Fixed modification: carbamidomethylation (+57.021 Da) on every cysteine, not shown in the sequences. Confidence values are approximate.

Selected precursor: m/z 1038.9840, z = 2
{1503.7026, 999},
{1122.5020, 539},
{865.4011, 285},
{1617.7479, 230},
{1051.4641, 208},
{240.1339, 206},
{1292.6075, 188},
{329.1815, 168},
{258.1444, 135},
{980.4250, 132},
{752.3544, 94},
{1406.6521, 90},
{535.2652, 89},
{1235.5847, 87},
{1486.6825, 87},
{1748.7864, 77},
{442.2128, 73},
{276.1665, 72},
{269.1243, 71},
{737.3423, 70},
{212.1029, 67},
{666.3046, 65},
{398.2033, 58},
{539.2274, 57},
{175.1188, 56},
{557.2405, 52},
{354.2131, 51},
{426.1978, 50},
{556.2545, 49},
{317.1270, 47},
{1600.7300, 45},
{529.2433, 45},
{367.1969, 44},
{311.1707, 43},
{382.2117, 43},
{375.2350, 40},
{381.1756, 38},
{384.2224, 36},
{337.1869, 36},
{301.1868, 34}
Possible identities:
1) GTVAMNPNGIAADQAMCVTR 99%
Mass error: -0.8 ppm
Share of listed intensity explained: 91%
Cleavages seen: 17 of 19
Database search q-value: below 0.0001
From protein: Glycine betaine/proline ABC transporter, periplasmic substrate-binding protein (SPOA0231, Q5LKZ8)
Protein positions: 96-115
Taxon: Ruegeria pomeroyi
Identified fragments: y1 175.12 | internal NP 212.10 | b3-H2O 240.13 | b3 258.14 | internal PNG 269.12 | y2 276.17 | a4 301.19 | b4-H2O 311.17 | internal AMN 317.13 | b4 329.18 | y3 375.24 | b5-H2O 442.21 | y4 535.27 | b6-H2O 556.25 | b6-NH3 557.24 | y5 666.30 | y6 737.34 | y14^2 752.35 | y7 865.40 | y8 980.43 | y9 1051.46 | y10 1122.50 | y11 1235.58 | y12 1292.61 | y13 1406.65 | y14-NH3 1486.68 | y14 1503.70 | y15-NH3 1600.73 | y15 1617.75 | y16 1748.79

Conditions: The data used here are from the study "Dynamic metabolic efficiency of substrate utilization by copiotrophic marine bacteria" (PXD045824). The study's record names Alteromonas macleodii and Ruegeria pomeroyi DSS-3. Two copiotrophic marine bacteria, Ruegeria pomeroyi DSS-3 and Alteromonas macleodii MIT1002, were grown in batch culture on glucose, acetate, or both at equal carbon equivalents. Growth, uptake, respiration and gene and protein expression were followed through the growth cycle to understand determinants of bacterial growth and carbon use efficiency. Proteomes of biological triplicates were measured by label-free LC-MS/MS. Conditions of this sample: strain: DSS-3; material: cells; medium: glucose + acetate. Protein digestion was performed with trypsin. Spectrometer: Orbitrap Fusion.